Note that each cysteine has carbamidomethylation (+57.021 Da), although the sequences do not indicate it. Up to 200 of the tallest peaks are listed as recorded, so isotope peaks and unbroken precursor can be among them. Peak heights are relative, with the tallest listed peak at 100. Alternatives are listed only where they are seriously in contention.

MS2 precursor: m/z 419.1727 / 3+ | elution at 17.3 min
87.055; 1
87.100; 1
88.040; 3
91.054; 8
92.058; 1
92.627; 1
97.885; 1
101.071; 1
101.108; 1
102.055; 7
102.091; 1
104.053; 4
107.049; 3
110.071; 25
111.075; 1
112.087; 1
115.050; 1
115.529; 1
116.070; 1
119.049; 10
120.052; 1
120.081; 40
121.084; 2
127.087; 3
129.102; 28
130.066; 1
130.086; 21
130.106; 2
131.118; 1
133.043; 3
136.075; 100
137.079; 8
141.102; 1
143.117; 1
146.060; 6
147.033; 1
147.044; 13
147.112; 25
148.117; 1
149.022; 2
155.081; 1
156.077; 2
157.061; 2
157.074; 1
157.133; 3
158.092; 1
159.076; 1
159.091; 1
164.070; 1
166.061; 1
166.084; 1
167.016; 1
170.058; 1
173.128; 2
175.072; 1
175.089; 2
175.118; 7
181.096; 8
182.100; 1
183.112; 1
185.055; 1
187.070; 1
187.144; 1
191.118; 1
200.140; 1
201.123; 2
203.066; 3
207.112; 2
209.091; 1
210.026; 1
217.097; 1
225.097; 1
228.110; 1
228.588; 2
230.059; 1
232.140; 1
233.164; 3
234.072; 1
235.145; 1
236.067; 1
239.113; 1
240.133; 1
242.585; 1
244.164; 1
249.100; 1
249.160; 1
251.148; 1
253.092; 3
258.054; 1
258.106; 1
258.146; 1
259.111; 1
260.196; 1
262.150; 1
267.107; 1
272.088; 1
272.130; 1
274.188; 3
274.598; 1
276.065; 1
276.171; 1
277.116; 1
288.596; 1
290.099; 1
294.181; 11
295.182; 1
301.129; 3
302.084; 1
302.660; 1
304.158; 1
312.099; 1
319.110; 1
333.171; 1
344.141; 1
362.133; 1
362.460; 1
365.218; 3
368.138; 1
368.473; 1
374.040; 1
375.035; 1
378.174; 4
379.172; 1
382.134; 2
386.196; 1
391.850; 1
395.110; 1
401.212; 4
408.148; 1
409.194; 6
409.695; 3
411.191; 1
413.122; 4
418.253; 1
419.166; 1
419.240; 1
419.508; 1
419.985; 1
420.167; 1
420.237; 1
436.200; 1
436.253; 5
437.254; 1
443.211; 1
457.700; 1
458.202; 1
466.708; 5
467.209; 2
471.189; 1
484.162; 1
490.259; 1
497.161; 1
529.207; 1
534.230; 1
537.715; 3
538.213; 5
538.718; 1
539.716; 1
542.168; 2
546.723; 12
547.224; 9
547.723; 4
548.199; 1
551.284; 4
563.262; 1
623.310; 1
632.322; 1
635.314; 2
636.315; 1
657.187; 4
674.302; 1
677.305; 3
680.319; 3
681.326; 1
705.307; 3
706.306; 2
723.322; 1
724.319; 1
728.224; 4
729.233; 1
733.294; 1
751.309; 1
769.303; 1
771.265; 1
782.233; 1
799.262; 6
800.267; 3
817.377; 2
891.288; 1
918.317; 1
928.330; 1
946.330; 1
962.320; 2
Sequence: YCDHEN(deam)AAFK, almost certain, 99%
Mods: deamidation on N6; Chemical formula: C54H74N14O19S; Matched intensity: 63%; Backbone bonds with an ion: 9 of 9
Fragment ions: 88.040: D immonium, 101.108: K immonium, 102.055: E immonium, 110.071: H immonium, 111.075: H immonium 13C, 120.081: F immonium, 121.084: F immonium 13C, 129.102: y1-H2O, 130.086: y1-NH3, 130.106: y1-H2O 13C, 133.043: C(cam) immonium, 136.075: Y immonium, 137.079: Y immonium 13C, 147.112: y1, 148.117: y1 13C, 159.076: int. N(deam)A-CO, 183.112: y3^2, 187.070: int. N(deam)A, 225.097: int. DH-CO, 239.113: int. HE-CO, 249.100: int. HE-H2O, 253.092: int. DH, 258.106: int. N(deam)AA, 267.107: int. HE, 276.065: int. CD, 276.171: y2-H2O, 288.596: b4^2, 294.181: y2, 295.182: y2 13C, 365.218: y3, 382.134: int. DHE, 409.194: y7^2, 409.695: y7^2 13C, 413.122: int. CDH, 436.253: y4, 437.254: y4 13C, 457.700: y8-H2O^2, 458.202: y8-H2O^2 13C, 466.708: y8^2, 467.209: y8^2 13C, 497.161: int. DHEN(deam), 537.715: y9-H2O^2, 538.213: y9-NH3^2, 538.718: y9-NH3^2 13C, 542.168: int. CDHE, 546.723: y9^2, 547.224: y9^2 13C, 547.723: y9^2 13C2, 551.284: y5, 680.319: y6, 681.326: y6 13C, 817.377: y7, 891.288: b7, 962.320: b8

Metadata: The biological material was derived from Homo sapiens. Sample conditions: strain: K562; treatment: none (nuclear proteome); extract: nuclear extract, FASP digest; method: label-free, SAX fractionation; fraction: SAX pH 6. Proteolytic enzyme: trypsin. Fragmentation type: HCD.